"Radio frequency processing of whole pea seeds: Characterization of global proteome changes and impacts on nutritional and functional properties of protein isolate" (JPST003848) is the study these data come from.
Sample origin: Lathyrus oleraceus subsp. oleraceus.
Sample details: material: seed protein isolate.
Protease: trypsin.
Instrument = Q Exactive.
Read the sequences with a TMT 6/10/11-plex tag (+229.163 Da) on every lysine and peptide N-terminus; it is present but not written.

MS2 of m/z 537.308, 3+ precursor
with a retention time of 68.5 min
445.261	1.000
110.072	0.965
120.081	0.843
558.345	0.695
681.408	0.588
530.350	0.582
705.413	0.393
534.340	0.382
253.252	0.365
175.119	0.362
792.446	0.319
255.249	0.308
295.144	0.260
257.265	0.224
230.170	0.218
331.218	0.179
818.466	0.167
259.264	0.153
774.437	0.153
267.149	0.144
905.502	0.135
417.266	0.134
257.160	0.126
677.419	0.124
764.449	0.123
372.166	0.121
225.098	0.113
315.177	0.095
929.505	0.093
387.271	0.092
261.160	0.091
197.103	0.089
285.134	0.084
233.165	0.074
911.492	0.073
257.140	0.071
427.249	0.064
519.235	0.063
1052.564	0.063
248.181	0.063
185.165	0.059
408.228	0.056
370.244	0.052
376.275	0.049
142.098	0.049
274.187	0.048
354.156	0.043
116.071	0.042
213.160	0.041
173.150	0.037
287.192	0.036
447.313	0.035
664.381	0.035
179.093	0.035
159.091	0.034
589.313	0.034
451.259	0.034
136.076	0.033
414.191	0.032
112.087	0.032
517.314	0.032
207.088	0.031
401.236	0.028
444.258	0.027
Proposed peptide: TNIFSHFFLVR
Match probability: 75%
Runners-up: other (prob. 25%)
Precursor neutral mass: 1608.902 Da
Interpreted peaks: {"110.07": "immonium H", "112.09": "immonium R-NH3", "120.08": "immonium F", "175.12": "y1+", "185.17": "LV-CO internal", "197.10": "SH-CO internal", "207.09": "SH-H2O internal", "213.16": "LV internal", "225.10": "SH internal", "230.17": "intact tag", "233.17": "IF-CO internal", "257.14": "HF-CO internal", "257.16": "y2-NH3+", "261.16": "IF internal", "267.15": "FF-CO internal", "274.19": "y2+", "285.13": "HF internal", "295.14": "FF internal", "331.22": "b1+", "354.16": "FSH-H2O internal", "370.24": "y3-NH3+", "372.17": "FSH internal", "387.27": "y3+", "408.23": "FFL internal", "417.27": "a2+", "427.25": "b2-H2O+", "445.26": "b2+", "517.31": "y4-NH3+", "519.24": "FSHF internal", "530.35": "a3+", "534.34": "y4+", "558.35": "b3+", "664.38": "y5-NH3+", "677.42": "a4+", "681.41": "y5+", "705.41": "b4+", "764.45": "a5+", "774.44": "b5-H2O+", "792.45": "b5+", "818.47": "y6+", "905.50": "y7+", "911.49": "b6-H2O+", "929.51": "b6+", "1052.56": "y8+"}